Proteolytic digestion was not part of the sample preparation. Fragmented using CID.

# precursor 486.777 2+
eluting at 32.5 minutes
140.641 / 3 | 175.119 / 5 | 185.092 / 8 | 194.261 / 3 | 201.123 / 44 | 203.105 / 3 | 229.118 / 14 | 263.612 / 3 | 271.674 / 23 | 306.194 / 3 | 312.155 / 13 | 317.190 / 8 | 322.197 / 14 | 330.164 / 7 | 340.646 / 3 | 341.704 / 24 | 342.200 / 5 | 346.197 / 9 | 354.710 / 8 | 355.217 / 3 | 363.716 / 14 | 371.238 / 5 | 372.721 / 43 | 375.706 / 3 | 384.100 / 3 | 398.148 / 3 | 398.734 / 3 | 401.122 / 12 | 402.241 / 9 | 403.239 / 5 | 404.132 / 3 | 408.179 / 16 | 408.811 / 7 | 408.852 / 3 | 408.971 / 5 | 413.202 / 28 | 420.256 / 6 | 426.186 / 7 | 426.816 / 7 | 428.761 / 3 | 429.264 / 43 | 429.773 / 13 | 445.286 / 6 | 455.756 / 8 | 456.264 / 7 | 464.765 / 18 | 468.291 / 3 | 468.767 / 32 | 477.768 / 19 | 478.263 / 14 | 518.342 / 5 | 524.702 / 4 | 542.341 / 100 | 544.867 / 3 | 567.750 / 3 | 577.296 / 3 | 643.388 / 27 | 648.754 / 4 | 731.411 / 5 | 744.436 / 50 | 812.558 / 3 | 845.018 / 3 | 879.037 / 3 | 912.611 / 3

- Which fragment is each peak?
  542.341 = y5; 744.436 = y7; 201.123 = a2; 429.264 = y8++; 372.721 = y7++; 413.202 = b4-H2O; 643.388 = y6; 271.674 = y5++; 477.768 = precursor-H2O++; 322.197 = y6++; 478.263 = precursor-NH3++; 229.118 = b2; 363.716 = y7-H2O++; 312.155 = b3-H2O; 317.190 = y3; 330.164 = b3; 445.286 = y4; 420.256 = y8-H2O++; 175.119 = y1

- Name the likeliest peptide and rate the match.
  DITTPKAAR, 99%

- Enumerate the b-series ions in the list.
  b2 and b3.